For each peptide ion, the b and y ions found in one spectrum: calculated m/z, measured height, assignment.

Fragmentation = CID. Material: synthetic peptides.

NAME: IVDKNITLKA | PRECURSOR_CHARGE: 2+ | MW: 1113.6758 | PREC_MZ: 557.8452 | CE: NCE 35
ProductMz, norm. int., annotation
213.160, 17, b2
218.150, 8, y2
432.282, 6, y4
451.769, 19, y8^2
501.303, 11, y9^2
513.321, 100, b9^2
570.325, 6, b5
659.409, 8, y6
683.409, 8, b6
784.456, 6, b7
787.504, 6, y7
897.540, 31, b8
902.531, 25, y8
//

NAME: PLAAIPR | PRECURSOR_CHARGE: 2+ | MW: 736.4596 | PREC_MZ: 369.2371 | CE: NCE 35
ProductMz, norm. int., annotation
211.144, 33, b2
272.172, 6, y2
282.181, 11, b3
320.711, 1, y6^2
353.218, 5, b4
385.256, 7, y3
456.293, 17, y4
466.302, 3, b5
527.330, 100, y5
640.414, 10, y6
//